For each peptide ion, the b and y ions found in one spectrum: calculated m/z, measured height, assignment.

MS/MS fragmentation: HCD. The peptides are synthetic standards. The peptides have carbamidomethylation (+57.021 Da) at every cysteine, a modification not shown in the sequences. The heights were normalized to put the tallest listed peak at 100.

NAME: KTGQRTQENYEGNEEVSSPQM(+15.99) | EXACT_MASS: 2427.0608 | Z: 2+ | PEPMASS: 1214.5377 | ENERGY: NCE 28
166.053  1 y1
294.112  3 y2
391.165  100 y3
415.230  1 b4
478.197  18 y4
565.229  12 y5
571.331  3 b5
664.297  7 y6
672.379  1 b6
793.340  2 y7
800.437  2 b7
882.893  5 b15++
922.382  2 y8
929.480  5 b8
932.427  10 b16++
975.943  4 b17++
1019.459  15 b18++
1043.523  4 b9
1067.985  3 b19++
1093.447  4 y10
1099.966  3 y19++
1132.015  28 b20++
1150.490  3 y20++
1335.629  4 b11
1392.650  1 b12

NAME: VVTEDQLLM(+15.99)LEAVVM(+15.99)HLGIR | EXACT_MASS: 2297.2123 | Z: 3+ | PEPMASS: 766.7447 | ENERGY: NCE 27
175.119  3 y1
199.144  43 b2
300.192  8 b3
345.224  6 y3
421.239  3 y7++
429.234  2 b4
458.309  3 y4
470.773  2 y8++
506.292  2 y9++
544.261  2 b5
570.813  2 y10++
595.367  5 y5
627.355  4 y11++
672.320  2 b6
700.873  10 y12++
742.403  7 y6
757.415  23 y13++
785.404  2 b7
813.957  12 y14++
841.471  8 y7
877.986  11 y15++
935.500  31 y16++
940.540  5 y8
1000.021  21 y17++
1011.577  8 y9
1050.545  100 y18++
1100.079  6 y19++
1140.619  4 y10
1253.703  3 y11
1400.739  3 y12

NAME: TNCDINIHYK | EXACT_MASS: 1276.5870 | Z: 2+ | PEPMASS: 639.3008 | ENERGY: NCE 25
147.113  12 y1
216.098  54 b2
310.176  35 y2
376.129  13 b3
447.235  44 y3
484.716  2 b8++
491.155  17 b4
531.755  53 y8++
560.319  15 y4
588.777  47 y9++
604.240  7 b5
674.362  42 y5
718.282  5 b6
787.446  33 y6
831.367  9 b7
902.473  50 y7
968.425  17 b8
1062.504  100 y8
1131.489  8 b9
1176.547  4 y9

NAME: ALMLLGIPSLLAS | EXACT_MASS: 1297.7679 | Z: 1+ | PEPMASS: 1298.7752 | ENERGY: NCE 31
185.128  10 b2
316.169  34 b3
403.255  2 y4
429.253  36 b4
542.337  13 b5
587.340  65 y6
599.359  100 b6
700.424  5 y7
712.443  15 b7
896.527  6 b9
1009.611  2 b10